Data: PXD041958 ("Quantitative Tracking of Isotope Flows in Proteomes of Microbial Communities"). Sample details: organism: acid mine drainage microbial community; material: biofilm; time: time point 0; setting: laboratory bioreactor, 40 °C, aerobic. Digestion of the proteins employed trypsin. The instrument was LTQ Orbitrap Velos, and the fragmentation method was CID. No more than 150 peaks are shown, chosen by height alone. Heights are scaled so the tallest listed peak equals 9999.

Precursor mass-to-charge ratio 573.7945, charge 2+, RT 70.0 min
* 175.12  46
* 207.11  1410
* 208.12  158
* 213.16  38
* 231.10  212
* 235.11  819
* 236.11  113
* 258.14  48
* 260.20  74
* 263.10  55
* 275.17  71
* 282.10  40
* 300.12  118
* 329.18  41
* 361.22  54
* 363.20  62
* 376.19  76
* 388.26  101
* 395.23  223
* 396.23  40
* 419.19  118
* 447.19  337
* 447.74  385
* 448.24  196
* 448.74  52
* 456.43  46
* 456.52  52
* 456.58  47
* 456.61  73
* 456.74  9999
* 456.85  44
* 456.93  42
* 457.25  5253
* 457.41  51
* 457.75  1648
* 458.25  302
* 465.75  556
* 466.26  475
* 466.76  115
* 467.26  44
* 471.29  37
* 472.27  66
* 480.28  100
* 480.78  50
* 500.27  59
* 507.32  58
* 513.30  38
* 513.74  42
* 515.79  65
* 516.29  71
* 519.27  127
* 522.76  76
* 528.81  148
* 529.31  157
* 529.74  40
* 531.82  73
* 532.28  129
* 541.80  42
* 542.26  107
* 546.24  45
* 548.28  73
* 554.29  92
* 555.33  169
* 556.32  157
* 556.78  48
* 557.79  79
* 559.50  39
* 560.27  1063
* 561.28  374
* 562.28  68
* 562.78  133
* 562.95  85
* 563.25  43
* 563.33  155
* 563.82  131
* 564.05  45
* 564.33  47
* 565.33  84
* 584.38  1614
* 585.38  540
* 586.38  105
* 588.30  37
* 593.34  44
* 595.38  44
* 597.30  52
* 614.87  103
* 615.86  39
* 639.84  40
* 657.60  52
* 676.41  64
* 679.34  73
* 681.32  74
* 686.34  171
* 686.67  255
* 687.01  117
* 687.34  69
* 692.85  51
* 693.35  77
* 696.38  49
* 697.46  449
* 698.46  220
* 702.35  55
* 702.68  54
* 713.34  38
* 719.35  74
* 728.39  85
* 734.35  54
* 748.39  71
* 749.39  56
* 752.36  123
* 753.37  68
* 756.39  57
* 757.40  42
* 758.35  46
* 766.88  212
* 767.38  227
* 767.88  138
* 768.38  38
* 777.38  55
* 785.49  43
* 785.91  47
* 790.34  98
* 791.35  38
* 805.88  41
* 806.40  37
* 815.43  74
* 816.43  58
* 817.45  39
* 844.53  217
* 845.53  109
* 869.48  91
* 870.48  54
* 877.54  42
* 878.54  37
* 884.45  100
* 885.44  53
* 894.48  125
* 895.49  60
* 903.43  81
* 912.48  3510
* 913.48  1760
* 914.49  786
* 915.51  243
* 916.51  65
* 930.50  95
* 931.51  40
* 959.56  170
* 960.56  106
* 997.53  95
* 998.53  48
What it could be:
#1 SFPSYVAFTK (prob. 90%)
Calculated monoisotopic mass: 1145.5757 Da | Precursor error: -1.1 ppm | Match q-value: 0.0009 | Observed mass: 1145.574 Da
Matched peaks:
395.23 y3
565.33 y5
815.43 y7
912.48 y8
456.74 y8(2+)
235.11 b2
419.19 b4
681.32 b6
752.36 b7
894.48 y8-H2O
447.74 y8-H2O(2+)
734.35 b7-H2O
207.11 a2
208.12 a2 M+1
236.11 b2 M+1
396.23 y3 M+1
457.25 y8(2+) M+1
457.75 y8(2+) M+2
458.25 y8(2+) M+3
753.37 b7 M+1
816.43 y7 M+1
895.49 y8-H2O M+1
913.48 y8 M+1
914.49 y8 M+2
915.51 y8 M+3